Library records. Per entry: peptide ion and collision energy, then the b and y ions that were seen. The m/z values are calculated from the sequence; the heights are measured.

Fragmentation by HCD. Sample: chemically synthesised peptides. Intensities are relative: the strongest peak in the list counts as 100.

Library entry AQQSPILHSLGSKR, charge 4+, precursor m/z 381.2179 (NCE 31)
175.119 36 y1+
195.627 2 y3++
200.103 31 b2+
224.137 5 y4++
262.152 8 y7+++
280.679 2 y5++
299.847 3 y8+++
303.214 5 y2+
324.195 10 y6++
328.162 3 b3+
369.893 53 y10+++
390.246 6 y3+
392.725 93 y7++
398.903 5 y11+++
415.194 5 b4+
447.267 65 y4+
449.267 70 y8++
505.809 33 y9++
512.246 2 b5+
554.335 50 y10++
560.352 38 y5+
597.851 15 y11++
610.325 3 b12++
647.383 100 y6+
784.442 36 y7+
897.526 17 y8+
1010.611 2 y9+

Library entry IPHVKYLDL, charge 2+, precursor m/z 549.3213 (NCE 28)
132.102 5 y1+
211.144 7 b2+
247.129 12 y2+
348.203 4 b3+
360.213 1 y3+
369.719 2 b6++
426.261 2 b7++
444.253 88 y7++
447.271 2 b4+
483.774 13 b8++
492.779 100 y8++
523.276 1 y4+
575.366 1 b5+
651.371 8 y5+
738.430 6 b6+
750.440 13 y6+
851.514 6 b7+
887.499 18 y7+
966.541 3 b8+
984.551 7 y8+

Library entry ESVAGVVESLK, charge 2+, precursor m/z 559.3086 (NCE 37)
147.113 31 y1+
217.082 36 b2+
260.197 16 y2+
316.150 23 b3+
347.229 54 y3+
387.187 2 b4+
444.209 3 b5+
476.271 38 y4+
543.277 6 b6+
575.340 58 y5+
674.408 16 y6+
731.430 100 y7+
802.467 89 y8+
901.535 15 y9+
988.567 3 y10+

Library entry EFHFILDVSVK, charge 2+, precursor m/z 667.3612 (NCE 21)
147.113 15 y1+
414.177 30 b3+
432.282 52 y4+
529.306 100 y9++
547.309 12 y5+
561.246 14 b4+
602.840 24 y10++
674.330 13 b5+
773.477 20 y7+
902.441 28 b7+
920.545 30 y8+